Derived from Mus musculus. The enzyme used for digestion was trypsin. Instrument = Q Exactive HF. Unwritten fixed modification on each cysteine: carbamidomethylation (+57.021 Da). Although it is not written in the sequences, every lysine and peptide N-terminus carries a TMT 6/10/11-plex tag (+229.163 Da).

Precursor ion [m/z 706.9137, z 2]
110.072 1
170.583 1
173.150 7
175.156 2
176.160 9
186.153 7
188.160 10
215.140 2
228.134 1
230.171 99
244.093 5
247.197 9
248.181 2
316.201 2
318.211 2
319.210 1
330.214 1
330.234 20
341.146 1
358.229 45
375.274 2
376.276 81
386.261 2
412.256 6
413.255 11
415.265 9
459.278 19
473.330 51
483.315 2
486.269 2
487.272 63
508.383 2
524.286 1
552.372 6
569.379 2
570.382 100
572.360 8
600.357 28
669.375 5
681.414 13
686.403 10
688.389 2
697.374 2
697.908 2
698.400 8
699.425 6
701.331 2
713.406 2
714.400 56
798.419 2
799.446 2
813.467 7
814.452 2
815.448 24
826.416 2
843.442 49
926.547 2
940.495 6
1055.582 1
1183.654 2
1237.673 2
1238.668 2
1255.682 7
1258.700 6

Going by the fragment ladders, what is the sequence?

The neutral mass is 1411.813 Da for the 2+ precursor at m/z 706.9137.

y ions in order from the C-terminus, measured from water plus a proton (19.018):
y1 376.276: +357.258 = K(+229.16)
y2 473.330: +97.054 = P
y3 570.382: +97.052 = P
y4 699.425: +129.043 = E
y5 813.467: +114.042 = N
y6 926.547: +113.080 = L/I
What is left from the last y ion to MH+: 486.27 = tentatively A + W, or E + Q, after taking off the terminal +229.16, order unknown

b series, read from the N-terminus, starting from a proton (1.007):
b1 358.229: +357.222 = Q with the terminal +229.16
b2 487.272: +129.043 = E
b3 600.357: +113.085 = L/I
b4 714.400: +114.043 = N
b5 843.442: +129.042 = E
b6 940.495: +97.053 = P
Spacing between the final b ion and MH+ minus water: 454.31 = tentatively K(+229.16) + P, order unknown

With a calculated mass of 1411.808 Da, QELNEPPK is the matched peptide. The ladders do not distinguish L from I.

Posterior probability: 99%
Assigned peaks:
int LN	228.134
intact tag	230.171
int NE	244.093
a1	330.234
int NEP	341.146
b1	358.229
y1	376.276
a2	459.278
y2	473.330
b2	487.272
y3-18	552.372
y3	570.382
a3	572.360
b3	600.357
y4-18	681.414
a4	686.403
b4-17	697.374
prec-18(2+)	697.908
prec-17(2+)	698.400
y4	699.425
b4	714.400
y5	813.467
a5	815.448
b5-17	826.416
b5	843.442
y6	926.547
b6	940.495